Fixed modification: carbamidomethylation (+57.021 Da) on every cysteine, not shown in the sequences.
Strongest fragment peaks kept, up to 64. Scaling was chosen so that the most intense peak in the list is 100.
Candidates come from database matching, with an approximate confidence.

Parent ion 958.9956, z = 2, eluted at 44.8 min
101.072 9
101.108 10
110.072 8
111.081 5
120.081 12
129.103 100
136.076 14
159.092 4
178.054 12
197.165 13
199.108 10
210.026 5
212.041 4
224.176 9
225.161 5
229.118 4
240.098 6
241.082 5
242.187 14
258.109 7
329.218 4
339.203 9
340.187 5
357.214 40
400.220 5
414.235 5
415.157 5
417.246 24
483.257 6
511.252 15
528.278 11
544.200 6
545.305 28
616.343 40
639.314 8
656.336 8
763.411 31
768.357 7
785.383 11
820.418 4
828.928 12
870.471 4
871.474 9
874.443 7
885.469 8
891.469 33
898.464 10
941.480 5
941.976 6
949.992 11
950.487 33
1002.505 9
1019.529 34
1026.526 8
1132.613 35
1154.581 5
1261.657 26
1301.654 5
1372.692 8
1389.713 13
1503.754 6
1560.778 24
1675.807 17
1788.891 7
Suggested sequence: KLDGNQELQQFAQRLE
ID confidence: near certain, 99%
Mods: none; Elemental formula: C82H133N25O28; Theoretical neutral mass: 1915.9752 Da; Precursor error: +0.8 ppm; Matched intensity: 76%; Bonds covered: 15 of 15; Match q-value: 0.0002; Measured neutral mass: 1915.977 Da; Order not shown by the fragments: none
Fragment assignments: 101.072 -> immonium Q | 101.108 -> a1+ | 120.081 -> immonium F | 224.176 -> b2-H2O+ | 225.161 -> b2-NH3+ | 229.118 -> int(LD) | 240.098 -> int(QE-H2O) | 242.187 -> b2+ | 258.109 -> int(QE) | 329.218 -> a3+ | 339.203 -> b3-H2O+ | 340.187 -> b3-NH3+ | 357.214 -> b3+ | 400.220 -> y3-NH3+ | 414.235 -> b4+ | 415.157 -> int(DGNQ) | 417.246 -> y3+ | 511.252 -> b5-NH3+ | 528.278 -> b5+ | 545.305 -> y4+ | 616.343 -> y5+ | 639.314 -> b6-NH3+ | 656.336 -> b6+ | 763.411 -> y6+ | 768.357 -> b7-NH3+ | 785.383 -> b7+ | 820.418 -> b14-NH3++ | 828.928 -> b14++ | 870.471 -> a8+ | 874.443 -> y7-NH3+ | 885.469 -> b15++ | 891.469 -> y7+ | 898.464 -> b8+ | 949.992 -> precursor-H2O++ | 950.487 -> precursor-NH3++ | 1002.505 -> y8-NH3+ | 1019.529 -> y8+ | 1026.526 -> b9+ | 1132.613 -> y9+ | 1154.581 -> b10+ | 1261.657 -> y10+ | 1301.654 -> b11+ | 1372.692 -> b12+ | 1389.713 -> y11+ | 1503.754 -> y12+ | 1560.778 -> y13+ | 1675.807 -> y14+ | 1788.891 -> y15+

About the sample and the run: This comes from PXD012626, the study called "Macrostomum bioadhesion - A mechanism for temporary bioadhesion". The sample comes from Macrostomum lignano. Digestion was done with Lys-N. Data were collected with HCD fragmentation on Q Exactive.